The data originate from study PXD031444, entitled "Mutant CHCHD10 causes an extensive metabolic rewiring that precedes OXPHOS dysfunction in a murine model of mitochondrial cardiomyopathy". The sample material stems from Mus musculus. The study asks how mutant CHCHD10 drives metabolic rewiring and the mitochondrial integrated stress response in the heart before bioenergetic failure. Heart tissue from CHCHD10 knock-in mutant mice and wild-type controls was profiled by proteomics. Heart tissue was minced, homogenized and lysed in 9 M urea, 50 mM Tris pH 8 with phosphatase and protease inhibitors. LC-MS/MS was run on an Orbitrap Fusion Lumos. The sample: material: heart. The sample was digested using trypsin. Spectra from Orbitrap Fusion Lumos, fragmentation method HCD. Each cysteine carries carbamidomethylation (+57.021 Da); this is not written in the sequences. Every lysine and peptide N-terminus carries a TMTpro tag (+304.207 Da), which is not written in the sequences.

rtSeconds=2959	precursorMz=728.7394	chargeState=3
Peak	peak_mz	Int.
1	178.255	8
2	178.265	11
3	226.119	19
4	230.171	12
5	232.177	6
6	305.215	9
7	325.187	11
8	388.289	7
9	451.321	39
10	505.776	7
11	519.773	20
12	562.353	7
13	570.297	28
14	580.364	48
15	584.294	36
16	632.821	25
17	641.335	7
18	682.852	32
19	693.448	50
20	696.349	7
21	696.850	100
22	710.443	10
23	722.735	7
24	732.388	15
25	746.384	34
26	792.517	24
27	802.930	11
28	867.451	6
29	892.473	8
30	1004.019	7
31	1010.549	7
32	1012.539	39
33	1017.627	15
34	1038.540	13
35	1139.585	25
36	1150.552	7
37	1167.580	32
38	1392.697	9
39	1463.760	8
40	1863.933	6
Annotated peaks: y1 (451.321), y2 (580.364), y3 (693.448), y4 (792.517), y6 (1017.627), b6 (1038.540), b6++ (519.773), b7 (1167.580), b7++ (584.294), b8++ (632.821), b9 (1392.697), b9++ (696.850), b10++ (746.384), b11++ (802.930), b12++ (867.451), y2-H2O (562.353), b5-NH3 (892.473), b7-NH3 (1150.552), a6 (1010.549), a7 (1139.585), parent-H2O+++ (722.735), int. PQ (226.119), int. PQV (325.187), cleaved tag (305.215)
What it could be: {"RYGPMEEPQVIEK": "firm"}
Modified residues: only the fixed ones | Explained intensity: 73% | Organism: Mus musculus | Measured neutral mass: 2183.196 Da | Order taken from the database: R1-E6